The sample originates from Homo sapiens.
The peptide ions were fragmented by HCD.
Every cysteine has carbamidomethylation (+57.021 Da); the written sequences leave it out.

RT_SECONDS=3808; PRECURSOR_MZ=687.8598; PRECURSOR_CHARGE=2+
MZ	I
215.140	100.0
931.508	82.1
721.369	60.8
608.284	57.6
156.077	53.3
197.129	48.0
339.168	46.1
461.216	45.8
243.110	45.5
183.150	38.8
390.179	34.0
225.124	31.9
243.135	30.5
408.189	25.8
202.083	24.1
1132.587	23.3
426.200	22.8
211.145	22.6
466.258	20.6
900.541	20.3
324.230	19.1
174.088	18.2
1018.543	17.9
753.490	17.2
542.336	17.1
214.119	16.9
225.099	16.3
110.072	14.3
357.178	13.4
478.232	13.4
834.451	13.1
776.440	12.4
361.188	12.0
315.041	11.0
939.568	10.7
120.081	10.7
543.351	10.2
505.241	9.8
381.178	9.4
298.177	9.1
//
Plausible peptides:
1. ELNSPILFAFSH (99%)
PTMs: none
Calculated mass: 1373.6980 Da
Matched intensity: 79%
Backbone bonds with an ion: 10 of 11
Source protein: Adhesion G protein-coupled receptor E5 (ADGRE5, P48960)
Organism: Homo sapiens
Measured neutral mass: 1373.705 Da
Residues whose order the peaks leave open: E1-L2
Peak labels: y1 +H (156.077), y2 +S (243.110), y3 +F (390.179), y4 +A (461.216), y5 +F (608.284), y6 +L (721.369), y6^2+ (361.188), y7 +I (834.451), y8 +P (931.508), y8^2+ (466.258), y9 +S (1018.543), b2 +EL (243.135), b3 +N (357.178), y2-H2O (225.099), b2-H2O (225.124), b3-H2O (339.168), b4-H2O (426.200), a2 (215.140), internal NS-CO (174.088), internal PI-CO (183.150), internal NS (202.083), internal PI (211.145), internal SPI (298.177), internal PIL (324.230), internal PILFA (542.336), imm(H) (110.072), imm(F) (120.081)